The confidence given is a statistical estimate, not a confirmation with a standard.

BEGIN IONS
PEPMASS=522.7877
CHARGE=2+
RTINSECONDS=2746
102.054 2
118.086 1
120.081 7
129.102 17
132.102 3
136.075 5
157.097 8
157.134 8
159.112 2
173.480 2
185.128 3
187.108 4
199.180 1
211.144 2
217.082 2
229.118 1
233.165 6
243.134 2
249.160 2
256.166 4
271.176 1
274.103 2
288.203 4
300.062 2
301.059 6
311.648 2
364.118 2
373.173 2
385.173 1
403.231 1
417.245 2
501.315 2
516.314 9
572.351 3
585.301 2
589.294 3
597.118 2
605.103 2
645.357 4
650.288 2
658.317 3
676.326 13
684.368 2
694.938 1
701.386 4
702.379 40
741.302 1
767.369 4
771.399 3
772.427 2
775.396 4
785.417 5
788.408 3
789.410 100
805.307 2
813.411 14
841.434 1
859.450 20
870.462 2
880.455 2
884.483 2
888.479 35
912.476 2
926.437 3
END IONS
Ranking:
1) GVVSGEVERL: 0.99
Modifications: none; Elemental formula: C44H77N13O16; Explained intensity: 61%; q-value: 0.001; Protein match: CCAAT/enhancer-binding protein zeta (CEBPZ, Q03701); Protein positions: 418-427; Precursor neutral mass: 1043.561 Da; Order taken from the database: G1-V2
Fragment matches: 132.102 is y1 +L; 288.203 is y2 +R; 417.245 is y3 +E; 516.314 is y4 +V; 645.357 is y5 +E; 702.379 is y6 +G; 789.410 is y7 +S; 888.479 is y8 +V; 157.097 is b2 +GV; 256.166 is b3 +V; 271.176 is y2-NH3; 684.368 is y6-H2O; 771.399 is y7-H2O; 870.462 is y8-H2O; 129.102 is a2; 159.112 is int(VS-CO); 187.108 is int(VS); 229.118 is int(EV); 274.103 is int(SGE); 373.173 is int(VSGE); 102.054 is E immonium

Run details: The sample was taken from Homo sapiens. Experimental condition: run type: fraction series; strain: SK-N-MC expressing HLA-A*02:01; material: cells; health: Ewing sarcoma; treatment: untreated; extract: HLA class I peptides (bb7.2 immunoprecipitation); fraction: 7. There was no protease digestion in this experiment. Which instrument? Orbitrap Fusion.